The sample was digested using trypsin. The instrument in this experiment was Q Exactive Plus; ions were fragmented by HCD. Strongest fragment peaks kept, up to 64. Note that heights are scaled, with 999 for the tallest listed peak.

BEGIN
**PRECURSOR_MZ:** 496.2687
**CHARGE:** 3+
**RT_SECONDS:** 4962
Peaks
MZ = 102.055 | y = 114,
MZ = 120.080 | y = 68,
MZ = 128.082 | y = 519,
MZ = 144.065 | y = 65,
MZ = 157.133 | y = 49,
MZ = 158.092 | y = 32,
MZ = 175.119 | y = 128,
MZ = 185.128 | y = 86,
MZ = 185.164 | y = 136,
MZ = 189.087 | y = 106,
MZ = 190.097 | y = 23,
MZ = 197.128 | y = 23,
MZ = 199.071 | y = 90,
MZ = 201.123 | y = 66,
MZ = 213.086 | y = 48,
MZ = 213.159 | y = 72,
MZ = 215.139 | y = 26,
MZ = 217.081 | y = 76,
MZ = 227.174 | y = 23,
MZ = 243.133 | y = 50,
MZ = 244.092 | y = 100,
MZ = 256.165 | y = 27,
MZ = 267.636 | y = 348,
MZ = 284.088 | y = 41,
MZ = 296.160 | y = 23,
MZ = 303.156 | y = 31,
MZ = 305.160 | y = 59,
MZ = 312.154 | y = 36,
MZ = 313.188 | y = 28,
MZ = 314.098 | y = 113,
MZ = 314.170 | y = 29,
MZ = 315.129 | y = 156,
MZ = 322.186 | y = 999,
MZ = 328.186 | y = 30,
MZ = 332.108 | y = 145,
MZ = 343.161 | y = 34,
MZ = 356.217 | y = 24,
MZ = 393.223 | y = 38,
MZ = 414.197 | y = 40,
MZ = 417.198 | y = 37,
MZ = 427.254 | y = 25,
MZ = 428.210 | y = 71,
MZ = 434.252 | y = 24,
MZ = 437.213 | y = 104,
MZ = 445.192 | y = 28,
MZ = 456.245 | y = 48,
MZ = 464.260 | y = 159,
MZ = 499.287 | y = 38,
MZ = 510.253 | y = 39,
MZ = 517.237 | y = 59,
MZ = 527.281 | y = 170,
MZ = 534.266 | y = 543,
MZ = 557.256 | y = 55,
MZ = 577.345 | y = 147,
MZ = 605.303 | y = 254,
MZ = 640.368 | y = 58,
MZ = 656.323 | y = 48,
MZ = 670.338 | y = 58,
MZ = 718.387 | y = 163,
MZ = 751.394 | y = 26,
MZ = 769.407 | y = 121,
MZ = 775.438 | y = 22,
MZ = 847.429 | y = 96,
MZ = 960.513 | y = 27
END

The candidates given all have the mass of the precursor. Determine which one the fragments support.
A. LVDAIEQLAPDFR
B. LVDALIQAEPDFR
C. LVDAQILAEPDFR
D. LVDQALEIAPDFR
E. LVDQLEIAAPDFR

Pick D, LVDQALEIAPDFR. The b and y ions that match come to 11 for A, 7 for B, 11 for C, 16 for D and 10 for E.

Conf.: confident
Annotation:
- 322.186: y2
- 534.266: y4
- 267.636: y4++
- 605.303: y5
- 527.281: b5
- 718.387: y6
- 315.129: internal DQA
- 185.164: a2
- 175.119: y1
- 769.407: b7
- 102.055: imm. E
- 437.213: y3
- 244.092: internal DQ
- 847.429: y7
- 185.128: internal AL
- 213.159: b2
- 428.210: internal DQAL
- 120.080: imm. F
- 517.237: y4-NH3
- 305.160: y2-NH3
- 640.368: b6
- 243.133: internal LE
- 157.133: internal AL-CO
- 456.245: b4
- 213.086: internal PD
- 414.197: internal VDQA
- 510.253: b5-NH3
- 499.287: a5
- 343.161: internal VDQ
- 158.092: y1-NH3
- 303.156: y5++
- 328.186: b3
- 314.170: internal ALE
- 313.188: internal QAL
- 960.513: y8
- 215.139: internal LE-CO
- 751.394: b7-H2O
- 427.254: internal ALEI
- 356.217: internal LEI
- 296.160: internal ALE-H2O